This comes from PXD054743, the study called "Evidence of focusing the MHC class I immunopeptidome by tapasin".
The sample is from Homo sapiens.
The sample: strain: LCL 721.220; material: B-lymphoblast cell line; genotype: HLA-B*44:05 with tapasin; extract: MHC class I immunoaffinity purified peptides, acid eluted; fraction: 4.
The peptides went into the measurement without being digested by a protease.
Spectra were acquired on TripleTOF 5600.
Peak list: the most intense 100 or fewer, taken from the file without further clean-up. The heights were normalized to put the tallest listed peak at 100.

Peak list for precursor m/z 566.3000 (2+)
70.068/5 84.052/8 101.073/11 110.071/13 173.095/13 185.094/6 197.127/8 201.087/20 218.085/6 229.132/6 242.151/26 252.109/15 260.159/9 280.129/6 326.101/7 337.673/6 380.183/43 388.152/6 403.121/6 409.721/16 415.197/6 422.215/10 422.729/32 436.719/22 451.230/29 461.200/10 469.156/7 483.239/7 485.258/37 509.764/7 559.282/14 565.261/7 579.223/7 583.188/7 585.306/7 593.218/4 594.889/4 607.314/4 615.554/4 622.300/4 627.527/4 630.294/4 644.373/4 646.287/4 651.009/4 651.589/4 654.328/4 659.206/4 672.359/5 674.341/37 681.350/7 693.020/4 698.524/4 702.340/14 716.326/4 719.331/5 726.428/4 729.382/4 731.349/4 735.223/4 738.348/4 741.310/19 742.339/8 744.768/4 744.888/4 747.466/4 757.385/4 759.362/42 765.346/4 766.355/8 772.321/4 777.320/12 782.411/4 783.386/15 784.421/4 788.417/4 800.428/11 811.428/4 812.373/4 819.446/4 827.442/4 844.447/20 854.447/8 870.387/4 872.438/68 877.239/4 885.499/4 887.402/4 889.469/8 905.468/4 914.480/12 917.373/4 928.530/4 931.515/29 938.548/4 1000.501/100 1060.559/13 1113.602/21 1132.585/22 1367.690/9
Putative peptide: AELHNHGIQI
Chance of being right: 99%
Other possibilities: none
PTMs: none
Formula: C49H78N16O15
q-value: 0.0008
Source protein: Nuclear autoantigen Sp-100 (SP100, P23497)
Location: 277-286
Species: Homo sapiens
Measured neutral mass: 1130.585 Da
Labelled peaks: y2 (260.159), y7 2+ (409.721), y8 (931.515), y9 (1060.559), b2 (201.087), b4 (451.230), b6 (702.340), b7 (759.362), b7 2+ (380.183), b8 (872.438), b8 2+ (436.719), b9 (1000.501), y2-H2O (242.151), y8-NH3 (914.480), b7-NH3 (742.339), b8-H2O (854.447), a2 (173.095), a6 (674.341), a8 (844.447), internal HN (252.109), internal NHGI (422.215), immonium H (110.071)